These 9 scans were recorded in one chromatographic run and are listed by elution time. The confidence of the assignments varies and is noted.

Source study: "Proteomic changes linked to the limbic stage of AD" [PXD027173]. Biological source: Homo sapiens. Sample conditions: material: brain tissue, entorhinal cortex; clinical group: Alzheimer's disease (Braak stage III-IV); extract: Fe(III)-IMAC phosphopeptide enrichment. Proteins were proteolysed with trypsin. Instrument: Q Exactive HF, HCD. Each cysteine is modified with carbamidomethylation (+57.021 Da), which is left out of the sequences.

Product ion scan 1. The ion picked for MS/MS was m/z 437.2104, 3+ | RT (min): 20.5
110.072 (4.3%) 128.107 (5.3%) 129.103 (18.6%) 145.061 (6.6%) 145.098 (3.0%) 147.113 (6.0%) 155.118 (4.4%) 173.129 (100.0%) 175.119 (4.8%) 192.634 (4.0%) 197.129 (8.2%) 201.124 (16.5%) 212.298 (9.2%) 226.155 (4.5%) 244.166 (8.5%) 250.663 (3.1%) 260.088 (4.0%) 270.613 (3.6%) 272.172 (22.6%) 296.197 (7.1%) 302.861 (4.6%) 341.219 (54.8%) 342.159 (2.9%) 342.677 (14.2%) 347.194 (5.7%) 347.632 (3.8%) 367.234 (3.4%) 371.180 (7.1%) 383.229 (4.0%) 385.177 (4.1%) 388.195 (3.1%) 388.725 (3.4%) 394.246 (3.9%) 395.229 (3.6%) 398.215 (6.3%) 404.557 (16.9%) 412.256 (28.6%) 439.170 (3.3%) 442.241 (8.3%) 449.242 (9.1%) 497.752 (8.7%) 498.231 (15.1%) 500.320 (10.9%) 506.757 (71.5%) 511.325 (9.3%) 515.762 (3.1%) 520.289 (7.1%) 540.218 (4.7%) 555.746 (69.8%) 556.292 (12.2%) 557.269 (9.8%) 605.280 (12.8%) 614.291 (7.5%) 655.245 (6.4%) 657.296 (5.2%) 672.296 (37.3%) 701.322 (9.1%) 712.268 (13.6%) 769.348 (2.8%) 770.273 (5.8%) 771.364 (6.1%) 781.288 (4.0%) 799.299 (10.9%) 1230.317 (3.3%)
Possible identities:
1. KSPVVSGDTS(ph)PR (0.95)
Calculated monoisotopic mass: 1308.6075 Da
Peak labels:
y1	175.119
SGD internal	260.088
y4++	270.613
y2	272.172
PVV internal	296.197
y6-H2O++	347.632
SPVV internal	383.229
b4-H2O	394.246
b4-NH3	395.229
b4	412.256
y3	439.170
y4-H3PO4	442.241
b5	511.325
y4	540.218
y5-H3PO4	557.269
y6-H3PO4	614.291
y5	655.245
y7-H3PO4	701.322
y6	712.268
y7-H2O	781.288
y7	799.299

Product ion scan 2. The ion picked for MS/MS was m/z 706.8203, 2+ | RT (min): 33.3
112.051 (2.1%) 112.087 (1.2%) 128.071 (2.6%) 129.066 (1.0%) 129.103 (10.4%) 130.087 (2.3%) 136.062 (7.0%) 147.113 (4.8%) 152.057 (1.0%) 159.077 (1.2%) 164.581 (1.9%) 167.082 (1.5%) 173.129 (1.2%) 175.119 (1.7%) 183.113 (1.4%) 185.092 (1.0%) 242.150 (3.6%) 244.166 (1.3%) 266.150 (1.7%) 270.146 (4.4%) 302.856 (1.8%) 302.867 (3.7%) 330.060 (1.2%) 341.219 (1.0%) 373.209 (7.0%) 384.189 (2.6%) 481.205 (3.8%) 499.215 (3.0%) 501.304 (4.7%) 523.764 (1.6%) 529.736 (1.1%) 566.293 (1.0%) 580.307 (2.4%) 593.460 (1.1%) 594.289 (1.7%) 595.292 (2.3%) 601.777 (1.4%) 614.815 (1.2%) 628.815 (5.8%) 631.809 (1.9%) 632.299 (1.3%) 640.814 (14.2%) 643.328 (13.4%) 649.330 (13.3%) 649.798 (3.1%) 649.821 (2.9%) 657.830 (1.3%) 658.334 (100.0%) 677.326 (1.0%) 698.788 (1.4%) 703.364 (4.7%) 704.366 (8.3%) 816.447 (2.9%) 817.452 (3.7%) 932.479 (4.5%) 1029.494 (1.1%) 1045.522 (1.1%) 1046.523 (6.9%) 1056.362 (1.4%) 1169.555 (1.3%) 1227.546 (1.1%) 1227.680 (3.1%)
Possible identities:
1. S(ph)SLNDISDKPEK (0.65)
2. SS(ph)LNDISDKPEK (0.25)
The site of the modification is ambiguous.
Peak labels (first sequence):
y1-H2O	129.103
y1-NH3	130.087
y1	147.113
b3-H3PO4	270.146
y3	373.209
b4-H3PO4	384.189
b5-H3PO4	499.215
y4	501.304
precursor-H3PO4++	657.830
y6	703.364
y7	816.447
y9	1045.522

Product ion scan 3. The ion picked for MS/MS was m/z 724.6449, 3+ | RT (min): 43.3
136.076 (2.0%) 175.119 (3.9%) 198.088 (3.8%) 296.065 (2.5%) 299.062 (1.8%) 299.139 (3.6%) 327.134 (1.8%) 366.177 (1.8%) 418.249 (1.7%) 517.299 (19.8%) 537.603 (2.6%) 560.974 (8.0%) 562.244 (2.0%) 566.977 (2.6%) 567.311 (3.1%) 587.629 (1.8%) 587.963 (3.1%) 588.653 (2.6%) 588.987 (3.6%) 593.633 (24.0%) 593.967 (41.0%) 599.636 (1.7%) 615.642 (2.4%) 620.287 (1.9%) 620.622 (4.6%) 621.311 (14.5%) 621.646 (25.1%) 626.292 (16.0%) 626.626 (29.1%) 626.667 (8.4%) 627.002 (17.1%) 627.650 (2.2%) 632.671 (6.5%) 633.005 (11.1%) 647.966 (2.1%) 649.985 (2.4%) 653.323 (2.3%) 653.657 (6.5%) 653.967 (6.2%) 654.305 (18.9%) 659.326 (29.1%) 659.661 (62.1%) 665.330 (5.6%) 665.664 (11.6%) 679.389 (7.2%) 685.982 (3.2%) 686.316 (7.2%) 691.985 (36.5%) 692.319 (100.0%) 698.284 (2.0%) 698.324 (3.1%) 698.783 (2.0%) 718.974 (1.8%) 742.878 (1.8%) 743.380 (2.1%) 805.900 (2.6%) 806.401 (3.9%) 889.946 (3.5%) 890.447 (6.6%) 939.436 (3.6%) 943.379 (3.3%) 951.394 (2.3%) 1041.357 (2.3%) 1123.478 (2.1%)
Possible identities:
1. GGT(ph)PAGS(ph)ARGS(ph)PTRPNPPVR (0.85)
2. other (0.15)
Calculated monoisotopic mass: 2170.9075 Da
Peak labels:
y1	175.119
b3-H3PO4	198.088
b3	296.065
b5-H3PO4	366.177
y7++	418.249
y9++	517.299
y17+++	626.292
y17+++ 13C	626.626
y6	679.389
precursor-H3PO4+++	691.985
b14-H3PO4++	698.284
b14-H3PO4++ 13C	698.783
precursor-NH3+++	718.974
y13++	742.878
y13++ 13C	743.380
y15-H3PO4++	805.900
y15-H3PO4++ 13C	806.401
y17-H3PO4++	889.946
y17-H3PO4++ 13C	890.447
b11-H3PO4	1041.357

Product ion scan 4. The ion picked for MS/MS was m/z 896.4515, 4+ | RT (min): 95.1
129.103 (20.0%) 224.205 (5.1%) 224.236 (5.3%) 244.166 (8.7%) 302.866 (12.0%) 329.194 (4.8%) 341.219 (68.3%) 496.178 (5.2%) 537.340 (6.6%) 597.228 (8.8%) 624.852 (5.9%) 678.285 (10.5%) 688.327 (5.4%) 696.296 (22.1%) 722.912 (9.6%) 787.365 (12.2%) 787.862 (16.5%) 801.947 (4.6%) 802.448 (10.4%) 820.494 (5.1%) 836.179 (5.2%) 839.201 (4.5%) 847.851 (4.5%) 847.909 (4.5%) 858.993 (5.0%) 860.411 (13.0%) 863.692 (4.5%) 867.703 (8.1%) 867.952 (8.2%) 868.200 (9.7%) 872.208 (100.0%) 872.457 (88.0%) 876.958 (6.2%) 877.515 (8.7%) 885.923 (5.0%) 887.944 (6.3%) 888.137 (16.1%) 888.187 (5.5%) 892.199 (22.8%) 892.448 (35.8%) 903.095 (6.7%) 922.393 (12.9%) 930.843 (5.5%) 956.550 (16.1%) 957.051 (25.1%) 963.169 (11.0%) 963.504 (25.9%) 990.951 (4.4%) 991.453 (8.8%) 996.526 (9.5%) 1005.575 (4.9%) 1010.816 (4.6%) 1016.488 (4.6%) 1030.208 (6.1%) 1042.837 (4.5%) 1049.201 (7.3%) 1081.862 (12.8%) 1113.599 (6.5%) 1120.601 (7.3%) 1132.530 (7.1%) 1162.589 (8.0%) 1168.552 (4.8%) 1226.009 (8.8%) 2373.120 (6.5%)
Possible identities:
1. DQDHTVPEPLKN(deam)ES(ph)PVISAPVKDQGPSVPVPPK (0.90)
Calculated monoisotopic mass: 3581.7655 Da
Peak labels:
y1-H2O	129.103
y2	244.166
y3	341.219
b4	496.178
y5	537.340
b5	597.228
y12++	624.852
b6-H2O	678.285
b12++	688.327
b6	696.296
y14++	722.912
b14-H3PO4++	787.365
b14-H3PO4++ 13C	787.862
y16++	801.947
y8	820.494
y9	877.515
precursor-NH3++++	892.199
precursor-NH3++++ 13C	892.448
b8	922.393
y19++	956.550
y19++ 13C	957.051
y27+++	963.169
y27+++ 13C	963.504
b17++	990.951
b17++ 13C	991.453
y10	1005.575
y11	1120.601
b10	1132.530

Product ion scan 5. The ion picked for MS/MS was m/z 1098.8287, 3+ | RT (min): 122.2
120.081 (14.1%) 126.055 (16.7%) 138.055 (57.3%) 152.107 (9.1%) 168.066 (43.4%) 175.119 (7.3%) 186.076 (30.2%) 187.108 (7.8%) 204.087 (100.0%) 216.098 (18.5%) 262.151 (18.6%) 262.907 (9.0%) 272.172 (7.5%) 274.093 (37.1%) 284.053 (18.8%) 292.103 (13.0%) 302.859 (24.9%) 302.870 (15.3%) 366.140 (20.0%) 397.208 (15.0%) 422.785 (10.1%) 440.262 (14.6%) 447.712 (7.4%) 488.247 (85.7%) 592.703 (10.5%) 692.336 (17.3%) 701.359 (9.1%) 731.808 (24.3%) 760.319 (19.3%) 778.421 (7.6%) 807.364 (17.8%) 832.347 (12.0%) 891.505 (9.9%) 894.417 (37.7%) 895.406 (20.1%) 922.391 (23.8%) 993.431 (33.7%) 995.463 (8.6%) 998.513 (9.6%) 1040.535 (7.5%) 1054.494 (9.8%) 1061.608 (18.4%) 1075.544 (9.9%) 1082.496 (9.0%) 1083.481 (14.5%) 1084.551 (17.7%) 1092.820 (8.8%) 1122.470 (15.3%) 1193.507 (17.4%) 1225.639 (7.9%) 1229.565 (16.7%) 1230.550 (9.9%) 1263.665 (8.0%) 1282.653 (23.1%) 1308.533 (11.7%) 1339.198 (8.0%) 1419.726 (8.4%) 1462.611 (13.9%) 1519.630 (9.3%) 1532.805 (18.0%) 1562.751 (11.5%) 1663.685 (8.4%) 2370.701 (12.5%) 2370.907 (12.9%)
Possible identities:
1. SQLQALHIGLDSS(ph)SIGSGPGDAEADDGFPESR picked at isotope +1 (0.65)
2. SQLQALHIGLDSSS(ph)IGSGPGDAEADDGFPESR picked at isotope +1 (0.30)
3. SQLQALHIGLDS(ph)SSIGSGPGDAEADDGFPESR picked at isotope +1 (0.05)
The site of the modification is ambiguous.
Peak labels (first sequence):
immonium F	120.081
y1	175.119
b2	216.098
y2	262.151
y4	488.247
y6	692.336
y14++	731.808
y15++	760.319
b7	778.421
y7	807.364
y17++	832.347
b8	891.505
y8	922.391
y9	993.431
b10	1061.608
precursor-NH3+++	1092.820
y10	1122.470
y11	1193.507
b12	1263.665
y12	1308.533
b14-H3PO4	1419.726
y14	1462.611
y15	1519.630
b15-H3PO4	1532.805
y17	1663.685

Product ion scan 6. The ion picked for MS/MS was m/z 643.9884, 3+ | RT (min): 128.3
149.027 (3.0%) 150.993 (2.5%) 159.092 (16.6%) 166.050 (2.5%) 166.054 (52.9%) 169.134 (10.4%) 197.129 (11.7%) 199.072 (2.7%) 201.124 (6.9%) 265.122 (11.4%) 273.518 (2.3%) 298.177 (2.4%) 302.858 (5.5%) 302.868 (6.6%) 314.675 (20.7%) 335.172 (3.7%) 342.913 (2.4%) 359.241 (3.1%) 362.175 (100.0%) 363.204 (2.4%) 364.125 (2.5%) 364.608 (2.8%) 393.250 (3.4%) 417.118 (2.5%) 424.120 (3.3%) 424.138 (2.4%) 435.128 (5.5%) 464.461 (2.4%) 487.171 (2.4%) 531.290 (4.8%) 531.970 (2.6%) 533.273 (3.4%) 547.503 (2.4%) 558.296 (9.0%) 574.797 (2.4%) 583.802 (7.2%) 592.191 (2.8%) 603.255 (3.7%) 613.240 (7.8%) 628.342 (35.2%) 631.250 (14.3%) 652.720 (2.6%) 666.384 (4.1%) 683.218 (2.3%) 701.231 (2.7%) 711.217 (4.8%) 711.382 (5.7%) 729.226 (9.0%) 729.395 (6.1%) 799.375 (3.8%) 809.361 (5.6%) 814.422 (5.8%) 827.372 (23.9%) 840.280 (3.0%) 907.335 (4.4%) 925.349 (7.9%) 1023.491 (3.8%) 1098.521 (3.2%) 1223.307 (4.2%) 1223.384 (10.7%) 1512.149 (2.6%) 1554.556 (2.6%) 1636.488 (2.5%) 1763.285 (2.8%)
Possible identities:
1. LAIS(ph)PTTPGPTWPGDALR (0.40)
2. LAISPTT(ph)PGPTWPGDALR (0.30)
3. LAISPT(ph)TPGPTWPGDALR (0.15)
The site of the modification is ambiguous.
Peak labels (first sequence):
immonium W	159.092
y6++	314.675
y3	359.241
y5	531.290
y11-H2O++	574.797
y11++	583.802
y6	628.342
b7-H3PO4	666.384
y7	814.422
b11-H2O	1098.521

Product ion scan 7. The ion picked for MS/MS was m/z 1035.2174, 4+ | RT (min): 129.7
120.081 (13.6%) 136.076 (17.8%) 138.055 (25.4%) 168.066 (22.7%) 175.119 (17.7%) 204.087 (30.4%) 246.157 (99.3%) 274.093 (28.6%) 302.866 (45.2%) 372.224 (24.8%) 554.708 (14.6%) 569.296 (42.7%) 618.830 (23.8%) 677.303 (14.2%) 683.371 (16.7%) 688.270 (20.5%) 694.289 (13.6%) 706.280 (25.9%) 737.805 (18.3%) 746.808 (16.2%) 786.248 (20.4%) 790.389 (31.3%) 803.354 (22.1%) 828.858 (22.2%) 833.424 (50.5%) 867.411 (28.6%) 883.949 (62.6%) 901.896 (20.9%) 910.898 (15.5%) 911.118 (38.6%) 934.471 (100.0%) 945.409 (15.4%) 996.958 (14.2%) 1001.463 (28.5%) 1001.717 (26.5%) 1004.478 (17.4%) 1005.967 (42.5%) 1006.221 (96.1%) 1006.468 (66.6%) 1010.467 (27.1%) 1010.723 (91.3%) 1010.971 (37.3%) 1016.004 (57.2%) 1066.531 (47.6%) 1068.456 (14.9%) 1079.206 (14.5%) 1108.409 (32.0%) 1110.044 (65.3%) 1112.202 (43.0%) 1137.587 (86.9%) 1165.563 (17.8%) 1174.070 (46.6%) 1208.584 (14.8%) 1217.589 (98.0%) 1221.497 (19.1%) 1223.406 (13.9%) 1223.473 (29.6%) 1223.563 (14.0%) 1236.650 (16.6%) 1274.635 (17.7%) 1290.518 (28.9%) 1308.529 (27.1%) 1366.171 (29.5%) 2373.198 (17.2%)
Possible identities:
1. EPS(ph)GN(deam)HTPPQLS(ph)PSLSQSTYTTGGSLDVPHIIMQGDAR picked at isotope +1 (0.90)
Calculated monoisotopic mass: 4135.8235 Da
Peak labels:
immonium Y	136.076
y1	175.119
y2	246.157
b10-H2O++	554.708
y10++	569.296
y11++	618.830
y6	677.303
b7-H3PO4	706.280
b14-H3PO4++	746.808
b7-H2O	786.248
y7	790.389
b15-H3PO4++	803.354
y16++	833.424
y17++	883.949
b17-H3PO4++	910.898
y26+++	911.118
y18++	934.471
y28+++	1004.478
precursor-H3PO4++++	1010.467
precursor-H3PO4++++ 13C	1010.723
precursor-H3PO4++++ 13C2	1010.971
y19++	1016.004
y20++	1066.531
b10-H2O	1108.409
y21++	1110.044
y10	1137.587
y22-NH3++	1165.563
y22++	1174.070
y23-H2O++	1208.584
y23++	1217.589
b11-H2O	1221.497
y11	1236.650
b12-H3PO4	1308.529
y26++	1366.171

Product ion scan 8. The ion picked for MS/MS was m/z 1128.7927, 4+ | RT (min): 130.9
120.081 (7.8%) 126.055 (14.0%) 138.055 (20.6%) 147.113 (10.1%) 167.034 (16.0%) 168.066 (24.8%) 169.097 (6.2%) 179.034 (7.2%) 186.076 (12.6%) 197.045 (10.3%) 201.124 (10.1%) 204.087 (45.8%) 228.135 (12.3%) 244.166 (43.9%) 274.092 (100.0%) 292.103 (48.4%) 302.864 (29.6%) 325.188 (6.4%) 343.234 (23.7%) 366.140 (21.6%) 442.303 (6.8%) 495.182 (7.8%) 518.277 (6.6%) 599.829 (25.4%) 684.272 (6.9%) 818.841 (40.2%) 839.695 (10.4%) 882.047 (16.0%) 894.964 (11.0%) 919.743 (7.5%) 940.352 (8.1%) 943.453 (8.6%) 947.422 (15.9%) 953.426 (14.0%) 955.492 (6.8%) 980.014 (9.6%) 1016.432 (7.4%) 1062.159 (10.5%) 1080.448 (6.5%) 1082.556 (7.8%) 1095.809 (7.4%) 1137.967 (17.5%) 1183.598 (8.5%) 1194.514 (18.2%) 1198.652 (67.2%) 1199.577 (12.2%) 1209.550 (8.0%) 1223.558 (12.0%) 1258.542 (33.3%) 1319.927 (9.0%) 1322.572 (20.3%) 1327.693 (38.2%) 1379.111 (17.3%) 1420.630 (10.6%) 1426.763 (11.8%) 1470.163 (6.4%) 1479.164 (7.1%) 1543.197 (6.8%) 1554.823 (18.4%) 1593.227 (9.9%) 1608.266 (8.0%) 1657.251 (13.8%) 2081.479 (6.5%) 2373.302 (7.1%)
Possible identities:
1. RTQS(ph)SGQDGRPQEEPPAEEDLQQITVQVEPACSVEIVVPK picked at isotope +1 (0.35)
2. RTQSS(ph)GQDGRPQEEPPAEEDLQQITVQVEPACSVEIVVPK picked at isotope +1 (0.35)
3. RT(ph)QSSGQDGRPQEEPPAEEDLQQITVQVEPACSVEIVVPK picked at isotope +1 (0.20)
The site of the modification is ambiguous.
Peak labels (first sequence):
y1	147.113
PA internal	169.097
TV internal	201.124
VQ internal	228.135
y2	244.166
y3	343.234
y4	442.303
y11++	599.829
b14++	818.841
b23+++	882.047
b24+++	919.743
b8	940.352
b25+++	953.426
b28+++	1062.159
b19++	1080.448
b20++	1137.967
b21++	1194.514
y11	1198.652
b22-H3PO4++	1209.550
b22++	1258.542
b23++	1322.572
y12	1327.693
b24++	1379.111
b25-H2O++	1420.630
y13	1426.763
b26-H2O++	1470.163
b26++	1479.164
b27++	1543.197
y14	1554.823
b29-H3PO4++	1608.266
b29++	1657.251

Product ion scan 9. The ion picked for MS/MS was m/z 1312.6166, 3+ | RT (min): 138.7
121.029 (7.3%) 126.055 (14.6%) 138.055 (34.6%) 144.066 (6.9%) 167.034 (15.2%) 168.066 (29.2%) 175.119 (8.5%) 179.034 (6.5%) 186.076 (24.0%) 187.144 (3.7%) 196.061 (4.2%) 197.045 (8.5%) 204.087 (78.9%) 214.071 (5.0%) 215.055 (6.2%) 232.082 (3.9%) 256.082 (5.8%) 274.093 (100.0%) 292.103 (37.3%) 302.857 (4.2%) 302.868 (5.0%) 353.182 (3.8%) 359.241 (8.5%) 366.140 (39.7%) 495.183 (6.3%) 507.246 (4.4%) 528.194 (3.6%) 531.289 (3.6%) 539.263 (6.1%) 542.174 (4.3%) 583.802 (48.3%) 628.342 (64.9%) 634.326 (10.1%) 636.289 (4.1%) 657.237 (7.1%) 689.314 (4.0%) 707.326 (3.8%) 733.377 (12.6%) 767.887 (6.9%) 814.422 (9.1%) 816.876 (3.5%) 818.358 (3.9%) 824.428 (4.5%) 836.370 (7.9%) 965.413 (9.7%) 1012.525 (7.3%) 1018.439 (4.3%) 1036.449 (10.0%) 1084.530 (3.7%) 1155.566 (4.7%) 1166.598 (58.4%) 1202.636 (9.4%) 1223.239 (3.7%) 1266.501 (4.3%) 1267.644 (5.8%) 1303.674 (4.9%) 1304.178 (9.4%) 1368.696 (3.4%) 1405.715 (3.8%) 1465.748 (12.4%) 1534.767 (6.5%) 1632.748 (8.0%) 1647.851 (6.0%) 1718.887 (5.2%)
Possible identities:
1. TLYEEAEEAN(deam)DLSQQVANLAIS(ph)PTTPGPTWPGDALR (0.75)
2. other (0.25)
Peak labels:
y1	175.119
a2	187.144
TPGP internal	353.182
y3	359.241
b4	507.246
y5	531.289
PGPTW internal	539.263
y11++	583.802
y6	628.342
y12++	634.326
b5	636.289
b6-H2O	689.314
b6	707.326
y14++	733.377
y15-H3PO4++	767.887
y7	814.422
y15++	816.876
b7-H2O	818.358
y16-H3PO4++	824.428
b7	836.370
b8	965.413
y9	1012.525
b9-H2O	1018.439
b9	1036.449
y11	1166.598
b11	1266.501
y12	1267.644
y13	1368.696
y14	1465.748
y15-H3PO4	1534.767
y15	1632.748
y16-H3PO4	1647.851
y17-H3PO4	1718.887